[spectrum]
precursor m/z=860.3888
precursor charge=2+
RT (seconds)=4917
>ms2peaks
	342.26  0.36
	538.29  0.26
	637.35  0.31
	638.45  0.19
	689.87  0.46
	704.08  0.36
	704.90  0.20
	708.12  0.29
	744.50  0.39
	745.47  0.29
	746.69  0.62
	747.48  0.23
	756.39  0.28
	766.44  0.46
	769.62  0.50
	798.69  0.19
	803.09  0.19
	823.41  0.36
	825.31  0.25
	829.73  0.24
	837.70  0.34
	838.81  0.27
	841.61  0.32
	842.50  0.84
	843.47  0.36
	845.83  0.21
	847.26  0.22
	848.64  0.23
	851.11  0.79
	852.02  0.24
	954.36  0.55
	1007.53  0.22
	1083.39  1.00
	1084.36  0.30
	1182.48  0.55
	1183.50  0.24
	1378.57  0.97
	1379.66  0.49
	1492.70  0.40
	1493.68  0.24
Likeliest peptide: (cam)-VANPVVEMDGDEMTR
Match confidence: fair, 70%
Alternative assignments: something else (speculative, 30%)
Neutral mass: 1718.763 Da
Assigned peaks:
y9: 1083.39
y12: 1378.57
prec-H2O²⁺: 851.11
y13²⁺: 746.69
y10: 1182.48
y8: 954.36
y12 13C: 1379.66
y12²⁺: 689.87
b7: 766.44
y13: 1492.70
b3: 342.26
y7: 823.41
b6: 637.35
y9 13C: 1084.36
y6: 708.12
b5: 538.29
y13 13C: 1493.68
y10 13C: 1183.50

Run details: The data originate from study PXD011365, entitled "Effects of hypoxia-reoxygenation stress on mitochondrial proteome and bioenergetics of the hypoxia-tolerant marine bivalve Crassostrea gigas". organism=Magallana gigas. Recorded for this sample: material: gill mitochondria; extract: phosphoprotein-enriched mitochondrial proteins. The sample was digested using trypsin. Peptides were fragmented with CID. Expect fragment mass errors of up to 0.5 m/z.